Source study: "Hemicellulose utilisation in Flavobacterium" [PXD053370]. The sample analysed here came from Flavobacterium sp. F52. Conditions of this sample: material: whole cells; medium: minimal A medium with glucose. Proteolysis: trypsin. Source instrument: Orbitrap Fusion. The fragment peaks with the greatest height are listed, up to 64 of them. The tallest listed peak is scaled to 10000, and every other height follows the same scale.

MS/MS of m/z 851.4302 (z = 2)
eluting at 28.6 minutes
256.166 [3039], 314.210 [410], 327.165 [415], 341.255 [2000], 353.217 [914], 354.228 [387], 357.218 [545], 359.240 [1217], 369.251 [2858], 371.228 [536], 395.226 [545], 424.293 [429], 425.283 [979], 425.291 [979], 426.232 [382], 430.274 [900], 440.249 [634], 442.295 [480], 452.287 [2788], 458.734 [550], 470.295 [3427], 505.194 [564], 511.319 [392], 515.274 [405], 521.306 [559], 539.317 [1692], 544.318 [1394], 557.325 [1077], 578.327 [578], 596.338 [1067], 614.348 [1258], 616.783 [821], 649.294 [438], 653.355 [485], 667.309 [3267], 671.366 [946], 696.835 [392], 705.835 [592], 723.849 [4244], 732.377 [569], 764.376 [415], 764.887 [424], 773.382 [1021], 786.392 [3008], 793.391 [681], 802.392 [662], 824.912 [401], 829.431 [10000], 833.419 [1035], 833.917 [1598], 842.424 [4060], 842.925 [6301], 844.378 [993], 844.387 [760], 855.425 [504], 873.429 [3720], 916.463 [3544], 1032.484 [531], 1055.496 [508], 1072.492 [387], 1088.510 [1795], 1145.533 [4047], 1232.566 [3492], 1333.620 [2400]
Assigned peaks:
359.240	y_3
430.274	y_4
544.318	y_5
732.377	y_7
829.431	y_8
916.463	y_9
458.734	y_9++
1088.510	y_11
1145.533	y_12
1232.566	y_13
616.783	y_13++
1333.620	y_14
667.309	y_14++
723.849	y_15++
773.382	y_16++
256.166	b_3
369.251	b_4
470.295	b_5
557.325	b_6
614.348	b_7
671.366	b_8
786.392	b_9
873.429	b_10
764.376	y_16-H2O++
793.391	y_17-NH3++
452.287	b_5-H2O
539.317	b_6-H2O
596.338	b_7-H2O
653.355	b_8-H2O
855.425	b_10-H2O
341.255	a_4
842.424	precursor-H2O++
842.925	precursor-NH3++
371.228	GVLT internal
Top hit: VGVLTSGGDSPGMNAAIR
Confidence: 99%
PTMs: none | Error: -3.4 ppm | Matched intensity: 81% | Bonds covered: 13 of 17 | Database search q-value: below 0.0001 | Protein match: ATP-dependent 6-phosphofructokinase (pfkA, A0A1G5HEW4) | Location: 8-25 | Order taken from the database: V1-G2, G12-M13, A16-R18